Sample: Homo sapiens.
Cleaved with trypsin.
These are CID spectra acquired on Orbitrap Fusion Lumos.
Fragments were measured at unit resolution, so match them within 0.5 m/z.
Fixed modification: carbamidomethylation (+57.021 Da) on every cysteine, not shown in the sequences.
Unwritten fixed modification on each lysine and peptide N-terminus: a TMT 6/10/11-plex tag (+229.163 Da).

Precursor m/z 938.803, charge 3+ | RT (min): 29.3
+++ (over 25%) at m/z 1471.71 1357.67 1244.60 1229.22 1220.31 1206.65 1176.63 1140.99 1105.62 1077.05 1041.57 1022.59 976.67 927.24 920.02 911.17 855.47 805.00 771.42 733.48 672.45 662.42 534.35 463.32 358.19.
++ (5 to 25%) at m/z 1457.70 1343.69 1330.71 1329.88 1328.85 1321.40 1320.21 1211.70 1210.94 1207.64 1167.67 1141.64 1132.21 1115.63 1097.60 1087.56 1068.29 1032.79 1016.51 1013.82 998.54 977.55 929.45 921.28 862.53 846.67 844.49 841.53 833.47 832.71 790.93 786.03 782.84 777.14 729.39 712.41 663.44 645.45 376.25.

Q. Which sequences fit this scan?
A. QPSNDSASVELNHTENEAQASK
How sure: 99%
Runners-up: none

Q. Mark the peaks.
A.
- b1, 358.19
- y1, 376.25
- y2, 463.32
- y3, 534.35
- y4, 662.42
- y10²⁺, 672.45
- y11²⁺, 729.39
- y5, 733.48
- b5, 771.42
- y12²⁺, 786.03
- b13²⁺, 805.00
- y6-H2O, 844.49
- b14-H2O²⁺, 846.67
- b14²⁺, 855.47
- y6, 862.53
- b15-H2O²⁺, 911.17
- b15²⁺, 920.02
- b7, 929.45
- y7, 976.67
- y7 13C, 977.55
- b8-H2O, 998.54
- b8, 1016.51
- y17²⁺, 1022.59
- b17²⁺, 1041.57
- b18²⁺, 1077.05
- y8-H2O or a9, 1087.56
- b9-H2O, 1097.60
- y8, 1105.62
- b9, 1115.63
- b19-H2O²⁺, 1132.21
- b19²⁺, 1140.99
- b20-H2O²⁺, 1167.67
- b20²⁺, 1176.63
- y9, 1206.65
- y9 13C, 1207.64
- b21²⁺, 1220.31
- y21²⁺, 1229.22
- b10, 1244.60
- y10, 1343.69
- b11, 1357.67
- y11, 1457.70
- b12, 1471.71

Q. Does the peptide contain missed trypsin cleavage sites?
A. None present.

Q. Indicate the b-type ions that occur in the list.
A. b1, b5, b7, b8, b9, b10, b11, b12, b13, b14, b15, b17, b18, b19, b20 and b21.

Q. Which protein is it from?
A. Protein NPAT (NPAT, Q14207), residues 634 to 655.

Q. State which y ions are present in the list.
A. y1, y2, y3, y4, y5, y6, y7, y8, y9, y10, y11, y12, y17 and y21.